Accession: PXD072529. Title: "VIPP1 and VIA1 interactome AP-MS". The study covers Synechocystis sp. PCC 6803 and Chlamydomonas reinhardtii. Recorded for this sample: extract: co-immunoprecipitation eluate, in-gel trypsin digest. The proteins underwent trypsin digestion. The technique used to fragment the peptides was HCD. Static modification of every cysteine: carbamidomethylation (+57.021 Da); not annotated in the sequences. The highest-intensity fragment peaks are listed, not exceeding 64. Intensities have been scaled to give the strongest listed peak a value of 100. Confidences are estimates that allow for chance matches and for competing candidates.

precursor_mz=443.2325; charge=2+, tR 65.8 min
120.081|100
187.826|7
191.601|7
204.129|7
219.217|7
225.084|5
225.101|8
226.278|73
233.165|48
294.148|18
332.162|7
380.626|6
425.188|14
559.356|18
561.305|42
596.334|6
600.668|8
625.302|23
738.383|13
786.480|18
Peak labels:
imm(F): 120.081
a2: 233.165
y5-CH4SO: 561.305
y5: 625.302
y2: 294.148
y3: 425.188
y6: 738.383
int(SLM): 332.162
Potential peptides:
  FLSLMM[Oxidation]K: fairly high, 95%
Molecular formula: C40H68N8O10S2
Precursor mass error: +0.5 ppm
Matched intensity: 61%
Observed mass: 884.450 Da